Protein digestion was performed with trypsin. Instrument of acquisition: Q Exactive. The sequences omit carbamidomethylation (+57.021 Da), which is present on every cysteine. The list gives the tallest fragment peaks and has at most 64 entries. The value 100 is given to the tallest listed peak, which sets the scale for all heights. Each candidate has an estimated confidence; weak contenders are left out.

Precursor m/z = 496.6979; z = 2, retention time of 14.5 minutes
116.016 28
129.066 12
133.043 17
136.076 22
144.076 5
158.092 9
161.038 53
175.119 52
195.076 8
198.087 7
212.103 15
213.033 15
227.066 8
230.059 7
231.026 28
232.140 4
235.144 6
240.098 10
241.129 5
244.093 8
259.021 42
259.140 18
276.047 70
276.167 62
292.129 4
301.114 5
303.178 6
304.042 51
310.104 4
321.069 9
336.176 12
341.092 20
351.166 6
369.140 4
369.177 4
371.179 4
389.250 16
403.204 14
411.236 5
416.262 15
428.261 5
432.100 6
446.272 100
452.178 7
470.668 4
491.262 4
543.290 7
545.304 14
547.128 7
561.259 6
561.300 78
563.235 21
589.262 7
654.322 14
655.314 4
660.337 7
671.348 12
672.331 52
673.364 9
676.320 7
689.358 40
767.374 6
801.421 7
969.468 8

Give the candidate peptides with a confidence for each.
CCQ[Ammonia-loss]DGLTR
Confidence: 90%

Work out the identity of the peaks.
y_1: 175.119
y_2: 276.167
y_3: 389.250
y_4: 446.272
y_5: 561.300
y_6: 672.331
b_2: 321.069
b_3: 432.100
b_4: 547.128
y_1-NH3: 158.092
y_2-NH3: 259.140
y_4-H2O: 428.261
y_5-H2O: 543.290
y_6-H2O: 654.322
a_1: 133.043
int Q[Ammonia-loss]D: 227.066

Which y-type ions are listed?
y1, y2, y3, y4, y5 and y6.

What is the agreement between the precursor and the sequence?
Since the calculated m/z is 496.6999, the error works out to -3.9 ppm.

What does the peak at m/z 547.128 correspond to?
For m/z 547.128, the assignment is b_4: the first 4 residues (CCQD), charge 1+.